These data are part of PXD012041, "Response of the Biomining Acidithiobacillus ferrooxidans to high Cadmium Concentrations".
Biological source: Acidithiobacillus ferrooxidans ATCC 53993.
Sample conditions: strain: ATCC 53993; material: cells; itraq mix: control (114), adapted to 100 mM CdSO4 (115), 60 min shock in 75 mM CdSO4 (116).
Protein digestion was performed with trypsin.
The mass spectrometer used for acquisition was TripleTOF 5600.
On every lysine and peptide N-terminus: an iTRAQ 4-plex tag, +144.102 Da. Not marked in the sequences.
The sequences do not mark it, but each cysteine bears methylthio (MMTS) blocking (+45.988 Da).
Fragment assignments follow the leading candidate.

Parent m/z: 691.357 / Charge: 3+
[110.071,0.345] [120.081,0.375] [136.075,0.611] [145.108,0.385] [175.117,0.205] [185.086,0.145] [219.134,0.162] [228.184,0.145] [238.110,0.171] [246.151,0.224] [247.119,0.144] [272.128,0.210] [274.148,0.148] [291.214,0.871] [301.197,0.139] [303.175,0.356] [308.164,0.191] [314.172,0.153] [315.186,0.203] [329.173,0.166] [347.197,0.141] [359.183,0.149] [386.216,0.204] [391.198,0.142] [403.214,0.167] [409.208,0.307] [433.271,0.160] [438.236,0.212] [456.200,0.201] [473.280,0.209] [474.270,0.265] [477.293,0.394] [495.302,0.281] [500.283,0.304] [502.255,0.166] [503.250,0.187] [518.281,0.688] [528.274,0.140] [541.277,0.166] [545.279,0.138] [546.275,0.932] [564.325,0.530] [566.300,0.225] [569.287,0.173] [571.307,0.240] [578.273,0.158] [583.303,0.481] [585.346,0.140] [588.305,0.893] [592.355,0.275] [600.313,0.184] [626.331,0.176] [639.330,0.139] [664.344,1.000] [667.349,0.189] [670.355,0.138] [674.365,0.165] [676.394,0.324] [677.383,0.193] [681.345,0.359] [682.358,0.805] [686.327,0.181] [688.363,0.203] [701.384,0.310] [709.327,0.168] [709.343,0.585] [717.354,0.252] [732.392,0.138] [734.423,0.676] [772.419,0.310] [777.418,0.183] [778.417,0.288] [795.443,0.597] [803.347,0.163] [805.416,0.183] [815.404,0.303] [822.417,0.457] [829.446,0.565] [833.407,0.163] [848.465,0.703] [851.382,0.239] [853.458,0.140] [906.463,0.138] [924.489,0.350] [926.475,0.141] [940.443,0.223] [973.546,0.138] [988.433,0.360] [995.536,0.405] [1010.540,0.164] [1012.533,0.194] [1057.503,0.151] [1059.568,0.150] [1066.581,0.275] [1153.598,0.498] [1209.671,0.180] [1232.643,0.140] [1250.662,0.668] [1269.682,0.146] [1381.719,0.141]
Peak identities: b3 at 546.275; y5 at 682.358; a3 at 518.281; y11 at 1250.662; imm(Y) at 136.075; y6 at 795.443; b4 at 709.343; y10 at 1153.598; y4 at 583.303; b5 at 822.417; y8 at 995.536; tag ion at 145.108; imm(F) at 120.081; a4 at 681.345; y7 at 924.489; imm(H) at 110.071; y6-NH3 at 778.417; y9 at 1066.581; y1 at 175.117; int(AEI) at 314.172; y11-H2O at 1232.643; b3-H2O at 528.274; b10(2+) at 639.330
Putative peptide: YTHYLPSAAEIVFFNR (0.99)
Mods: only the fixed ones | Chemical formula: C96[13C]3H142N23[15N]O25 | Bonds covered: 11 of 15 | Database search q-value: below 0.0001 | Protein: ADP/GDP-polyphosphate phosphotransferase (ppk2, A0A2W1K3T9) | Order taken from the database: Y1-H3, F13-N15